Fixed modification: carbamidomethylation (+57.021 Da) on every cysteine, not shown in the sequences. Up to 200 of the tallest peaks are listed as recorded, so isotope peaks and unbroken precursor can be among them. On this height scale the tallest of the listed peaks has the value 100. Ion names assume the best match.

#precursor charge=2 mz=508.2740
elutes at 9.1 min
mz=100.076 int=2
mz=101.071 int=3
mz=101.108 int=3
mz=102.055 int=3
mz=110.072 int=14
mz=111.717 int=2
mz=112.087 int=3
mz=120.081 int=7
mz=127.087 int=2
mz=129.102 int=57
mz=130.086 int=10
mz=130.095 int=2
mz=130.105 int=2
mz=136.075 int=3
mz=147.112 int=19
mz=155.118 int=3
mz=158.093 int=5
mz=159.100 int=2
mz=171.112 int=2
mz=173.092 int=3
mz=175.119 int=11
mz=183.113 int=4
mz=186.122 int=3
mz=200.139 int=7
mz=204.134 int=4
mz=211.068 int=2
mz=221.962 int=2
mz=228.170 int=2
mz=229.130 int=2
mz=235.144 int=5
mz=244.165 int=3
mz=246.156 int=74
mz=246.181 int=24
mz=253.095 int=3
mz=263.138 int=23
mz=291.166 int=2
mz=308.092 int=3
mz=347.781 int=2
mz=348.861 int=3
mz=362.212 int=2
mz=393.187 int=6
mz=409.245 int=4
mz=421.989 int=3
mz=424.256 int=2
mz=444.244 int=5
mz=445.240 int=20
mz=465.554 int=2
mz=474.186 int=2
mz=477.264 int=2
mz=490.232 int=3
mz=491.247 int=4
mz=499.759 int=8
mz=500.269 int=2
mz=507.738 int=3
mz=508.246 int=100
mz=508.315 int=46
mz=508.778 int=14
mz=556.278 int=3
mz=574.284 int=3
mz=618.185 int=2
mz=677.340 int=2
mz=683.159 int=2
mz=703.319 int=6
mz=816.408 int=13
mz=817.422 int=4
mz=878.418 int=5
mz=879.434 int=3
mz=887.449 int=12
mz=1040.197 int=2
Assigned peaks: 147.112 is y1 +K, 204.134 is y2 +G, 291.166 is y3 +S, 445.240 is y5 +PG, 574.284 is y6 +E, 703.319 is y7 +E, 816.408 is y8 +L, 887.449 is y9 +A, 200.139 is b2 +KA, 129.102 is y1-H2O, 130.086 is y1-NH3, 186.122 is y2-H2O, 556.278 is y6-H2O, 183.113 is b2-NH3, 424.256 is b4-H2O, 101.108 is a1, 499.759 is precursor-NH3^2, 102.055 is imm(E), 130.105 is y1-H2O+i
What it could be:
1) KALEEPGSGK: 0.99
Elemental formula: C43H74N12O16 | Explained intensity: 29% | Cleavages seen: 8 of 9 | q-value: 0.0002 | Precursor neutral mass: 1014.533 Da | Stretches of unproven order: P6-G7

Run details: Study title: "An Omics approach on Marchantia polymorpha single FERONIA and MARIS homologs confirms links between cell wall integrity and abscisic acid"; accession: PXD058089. The sample material stems from Marchantia polymorpha. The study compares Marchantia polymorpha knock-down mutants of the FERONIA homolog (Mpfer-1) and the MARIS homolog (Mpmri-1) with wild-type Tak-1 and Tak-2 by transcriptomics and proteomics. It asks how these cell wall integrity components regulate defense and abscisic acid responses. The sample: run type: fraction series; material: thallus with rhizoids; pooled conditions: Tak-1, Tak-2, Mpfer-1, Mpmri-1; extract: strong cation exchange fractionation; fraction: SCX fraction 7. The digest was prepared with trypsin. Which instrument and fragmentation? Q Exactive Plus and HCD.